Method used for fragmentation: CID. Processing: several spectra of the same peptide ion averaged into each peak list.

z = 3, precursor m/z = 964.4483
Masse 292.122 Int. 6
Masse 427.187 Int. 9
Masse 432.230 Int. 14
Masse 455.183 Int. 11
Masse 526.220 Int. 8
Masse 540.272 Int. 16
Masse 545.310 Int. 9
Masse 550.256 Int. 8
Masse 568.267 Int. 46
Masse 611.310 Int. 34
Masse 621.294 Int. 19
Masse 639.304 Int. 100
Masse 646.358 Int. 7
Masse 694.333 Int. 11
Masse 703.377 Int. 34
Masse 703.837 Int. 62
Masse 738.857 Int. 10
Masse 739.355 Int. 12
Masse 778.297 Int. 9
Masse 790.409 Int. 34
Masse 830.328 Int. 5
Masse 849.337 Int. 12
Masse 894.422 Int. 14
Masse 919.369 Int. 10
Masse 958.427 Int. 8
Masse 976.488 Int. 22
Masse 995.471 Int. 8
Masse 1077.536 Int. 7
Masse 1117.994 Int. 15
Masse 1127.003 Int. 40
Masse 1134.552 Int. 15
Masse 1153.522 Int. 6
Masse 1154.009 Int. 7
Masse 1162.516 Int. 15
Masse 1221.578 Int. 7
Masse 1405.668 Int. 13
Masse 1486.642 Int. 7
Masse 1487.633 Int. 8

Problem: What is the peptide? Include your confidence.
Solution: SGFYLAPSATSSMDAPSSGTWSGTLWAR
Assignment confidence: very high, 99%
Other candidates: none

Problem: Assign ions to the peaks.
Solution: 432.230 y_3+; 545.310 y_4+; 646.358 y_5+; 703.377 y_6+; 790.409 y_7+; 976.488 y_8+; 1077.536 y_9+; 1134.552 y_10+; 1221.578 y_11+; 1405.668 y_13+; 738.857 y_14++; 1127.003 y_22++; 1162.516 y_23++; 292.122 b_3+; 455.183 b_4+; 568.267 b_5+; 639.304 b_6+; 894.422 b_9+; 995.471 b_10+; 1486.642 b_15+; 694.333 y_13-H2O++; 1117.994 y_22-H2O++; 1153.522 y_23-H2O++; 1154.009 y_23-NH3++; 550.256 b_5-H2O+; 621.294 b_6-H2O+; 427.187 a_4+; 540.272 a_5+; 611.310 a_6+; 958.427 precursor-H2O+++; 739.355 y_14++ iso1; 1487.633 b_15+ iso1